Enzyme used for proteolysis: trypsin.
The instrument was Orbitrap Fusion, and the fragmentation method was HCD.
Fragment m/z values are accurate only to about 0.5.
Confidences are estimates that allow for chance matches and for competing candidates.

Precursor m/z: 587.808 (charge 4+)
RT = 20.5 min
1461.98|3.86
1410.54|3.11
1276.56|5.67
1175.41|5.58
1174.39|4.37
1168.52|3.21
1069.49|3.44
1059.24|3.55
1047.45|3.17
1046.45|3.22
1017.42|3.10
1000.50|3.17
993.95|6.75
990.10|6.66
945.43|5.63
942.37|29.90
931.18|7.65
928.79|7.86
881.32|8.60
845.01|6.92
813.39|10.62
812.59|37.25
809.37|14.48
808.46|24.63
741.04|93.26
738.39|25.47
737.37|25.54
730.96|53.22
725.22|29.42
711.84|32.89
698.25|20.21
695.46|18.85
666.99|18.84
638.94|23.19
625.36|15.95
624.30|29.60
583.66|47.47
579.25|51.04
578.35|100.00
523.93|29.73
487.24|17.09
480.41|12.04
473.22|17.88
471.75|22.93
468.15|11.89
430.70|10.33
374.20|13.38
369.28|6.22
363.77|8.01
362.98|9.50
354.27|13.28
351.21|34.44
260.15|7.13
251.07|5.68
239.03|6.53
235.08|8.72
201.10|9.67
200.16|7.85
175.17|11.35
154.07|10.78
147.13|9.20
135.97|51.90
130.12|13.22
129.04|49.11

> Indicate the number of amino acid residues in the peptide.
It contains 21 residues.

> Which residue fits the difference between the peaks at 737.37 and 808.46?
A residue mass of 71.04, that of alanine (A), matches the observed gap of 71.09.

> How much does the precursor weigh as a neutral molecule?
2347.203 Da [(m/z − 1.00728) × 4].

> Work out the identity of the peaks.
147.13  y(1) +K
374.20  y(3) +AR
487.24  y(4) +L
624.30  y(5) +H
737.37  y(6) +L
369.28  y(6)²⁺
808.46  y(7) +A
945.43  y(8) +H
1046.45  y(9) +T
523.93  y(9)²⁺
1276.56  y(11) +DD
638.94  y(11)²⁺
695.46  y(12)²⁺ +L
730.96  y(13)²⁺ +A
812.59  y(14)²⁺ +Y
881.32  y(15)²⁺ +H
711.84  y(19)³⁺
741.04  y(20)³⁺ +S
473.22  b(5)
725.22  b(7) +DH
362.98  b(7)²⁺
480.41  b(9)²⁺ +YA
129.04  y(1)-H2O
942.37  b(9)-NH3
354.27  b(7)-H2O²⁺ or b(4)-H2O
135.97  immonium Y
625.36  y(5) iso1
809.37  y(7) iso1

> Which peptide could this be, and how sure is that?
KSGVTDHYALDDTHALHLARK [very strong]

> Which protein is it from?
Methylcrotonoyl-CoA carboxylase beta chain, mitochondrial (mccc2.S, A2VD97), residues 268 to 288; it is shared, with other genes numbering 1.

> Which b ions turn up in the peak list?
b5, b7 and b9.

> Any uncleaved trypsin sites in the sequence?
It contains 2, located after K1 and R20.